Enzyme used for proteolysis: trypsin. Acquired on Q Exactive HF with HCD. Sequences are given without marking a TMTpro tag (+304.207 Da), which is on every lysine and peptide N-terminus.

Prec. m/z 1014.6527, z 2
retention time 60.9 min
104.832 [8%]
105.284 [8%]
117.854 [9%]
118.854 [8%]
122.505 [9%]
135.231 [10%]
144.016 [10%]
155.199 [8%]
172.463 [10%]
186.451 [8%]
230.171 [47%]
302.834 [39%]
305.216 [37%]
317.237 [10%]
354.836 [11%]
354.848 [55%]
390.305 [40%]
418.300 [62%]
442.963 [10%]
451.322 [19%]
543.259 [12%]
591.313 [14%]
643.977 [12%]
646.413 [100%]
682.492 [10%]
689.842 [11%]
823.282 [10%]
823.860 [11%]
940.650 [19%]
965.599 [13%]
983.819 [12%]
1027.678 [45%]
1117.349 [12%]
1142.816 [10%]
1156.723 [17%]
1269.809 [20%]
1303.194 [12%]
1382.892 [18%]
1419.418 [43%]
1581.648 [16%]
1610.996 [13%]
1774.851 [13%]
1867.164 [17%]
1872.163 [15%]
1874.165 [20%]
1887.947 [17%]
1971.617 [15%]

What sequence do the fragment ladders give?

Precursor m/z 1014.6527 at 2+ works out to 2027.291 Da neutral mass.

Series: y; read from: C-terminus; start: water plus a proton (19.018):
y1 451.322: +432.304 = K(+304.21)
y3 940.650: +489.328 = maybe G + K(+304.21); order not shown
y4 1027.678: +87.028 = S
y5 1156.723: +129.045 = E
y6 1269.809: +113.086 = L/I
y7 1382.892: +113.083 = L/I
y9 1610.996: +228.104 = maybe D + L/I, or E + V, or M + P, or N + N; order not shown
Subtract the last y ion from the whole peptide (MH+): 417.30 = L/I with the terminal +304.21

b fragments, read from the N-terminus, starting with one proton (1.007):
b1 418.300: +417.293 = L/I with the terminal +304.21
b3 646.413: +228.113 = maybe D + L/I, or E + V, or M + P; order not shown

Combined: L<gap 228.113>LLES<gap 489.328>K. These steps give only the mass of each gap. L stands for leucine or isoleucine, which have the same mass.

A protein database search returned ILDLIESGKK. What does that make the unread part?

LD accounts for the 228.113 gap (calc. 228.111).
GK(tmtpro) accounts for the 489.328 gap (calc. 489.324).
The peptide's calculated mass is 2027.281 Da.

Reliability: confident
Peak identities:
  305.216 whole tag
  390.305 a1
  418.300 b1
  451.322 y1
  646.413 b3
  940.650 y3
  1027.678 y4
  1156.723 y5
  1269.809 y6
  1382.892 y7
  1610.996 y9